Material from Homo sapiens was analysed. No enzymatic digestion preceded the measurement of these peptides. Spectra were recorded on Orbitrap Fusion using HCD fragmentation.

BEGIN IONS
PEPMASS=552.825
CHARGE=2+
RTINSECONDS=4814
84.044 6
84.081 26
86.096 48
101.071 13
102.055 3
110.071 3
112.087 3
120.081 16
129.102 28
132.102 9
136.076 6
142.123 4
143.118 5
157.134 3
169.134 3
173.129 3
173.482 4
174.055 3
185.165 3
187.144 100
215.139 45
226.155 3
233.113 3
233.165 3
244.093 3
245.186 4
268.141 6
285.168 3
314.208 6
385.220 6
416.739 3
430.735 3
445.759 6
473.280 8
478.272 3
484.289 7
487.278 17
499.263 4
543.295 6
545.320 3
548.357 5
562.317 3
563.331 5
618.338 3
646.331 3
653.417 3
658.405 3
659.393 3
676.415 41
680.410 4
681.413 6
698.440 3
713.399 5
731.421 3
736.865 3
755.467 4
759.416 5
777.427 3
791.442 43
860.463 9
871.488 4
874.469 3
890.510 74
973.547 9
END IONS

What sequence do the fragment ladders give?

The precursor, m/z 552.825 with charge state 2+, has neutral mass 1103.635 Da.

y ladder (C-terminus first), start = water + proton (19.018):
y1 132.102: +113.084 = L/I
y2 245.186: +113.084 = L/I
y4 548.357: +303.171 = a gap (could be F + R, in either order)
y5 676.415: +128.058 = Q
y6 791.442: +115.027 = D
y7 890.510: +99.068 = V
The last y ion falls 214.13 short of MH+, which corresponds to a gap (could be L/I + T, in either order)

b ladder as read from the N-terminus, with a proton (1.007) as the base:
b2 215.139: +214.132 = a gap (could be L/I + T, in either order)
b3 314.208: +99.069 = V
b(n) 713.399: +399.191 = a stretch of undetermined residues
b(n) 860.463: +147.064 = F
b(n) 973.547: +113.084 = L/I
Beyond the last b ion, up to the whole peptide (MH+, less water): 113.09 = L/I

Across the two ladders, b 713.399 to the complement of y 548.357: 156.11 = R

So far the sequence reads <214.132>VDQRFLL, with masses in place of the unread parts. Each L may be isoleucine.

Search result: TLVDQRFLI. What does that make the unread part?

214.132: TL, 214.132 by calculation
Whole peptide: calculated 1103.634 Da, measured 1103.635.

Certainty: very strong, 99%
Assignments: 84.044 is imm Q-NH3, 86.096 is imm L/I, 101.071 is imm Q, 112.087 is imm R-NH3, 120.081 is imm F, 132.102 is y1, 187.144 is a2, 215.139 is b2, 244.093 is internal DQ, 245.186 is y2, 285.168 is internal QR, 314.208 is b3, 430.735 is b7²⁺, 445.759 is y7²⁺, 478.272 is b8-H2O²⁺, 487.278 is b8²⁺, 499.263 is internal VDQR, 545.320 is internal QRFL, 548.357 is y4, 659.393 is y5-NH3, 676.415 is y5, 713.399 is b6, 791.442 is y6, 860.463 is b7, 890.510 is y7, 973.547 is b8